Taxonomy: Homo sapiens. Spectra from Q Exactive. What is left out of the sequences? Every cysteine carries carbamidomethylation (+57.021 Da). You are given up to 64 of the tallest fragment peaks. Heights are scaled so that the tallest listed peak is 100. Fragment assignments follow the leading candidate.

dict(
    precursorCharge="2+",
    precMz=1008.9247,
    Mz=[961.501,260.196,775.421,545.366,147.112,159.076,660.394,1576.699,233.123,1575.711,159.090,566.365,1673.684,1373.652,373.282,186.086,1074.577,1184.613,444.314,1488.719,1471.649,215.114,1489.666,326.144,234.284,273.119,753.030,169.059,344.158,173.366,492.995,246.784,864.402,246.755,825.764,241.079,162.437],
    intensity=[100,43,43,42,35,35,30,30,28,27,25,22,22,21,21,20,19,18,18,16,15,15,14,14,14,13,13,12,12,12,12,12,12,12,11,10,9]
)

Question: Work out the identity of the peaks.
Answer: y1 +K at 147.112; y2 +I at 260.196; y3 +L at 373.282; y4 +A at 444.314; y5 +T at 545.366; y6 +D at 660.394; y7 +D at 775.421; y8 +W at 961.501; y9 +I at 1074.577; y12 +DS(+79.97)D at 1471.649; y14 +SD at 1673.684; b2 +GT at 159.076; b4 +GQ at 344.158; y12-98 at 1373.652; y14-98 at 1575.711; b4-18 at 326.144; GQ internal at 186.086; GQS internal at 273.119; W immonium at 159.090; y14-98 isotope at 1576.699

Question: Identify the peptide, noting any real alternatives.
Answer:
1) GTGQSDDS(+79.97)DIWDDTALIK, probability 95%

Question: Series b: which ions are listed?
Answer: b2 and b4.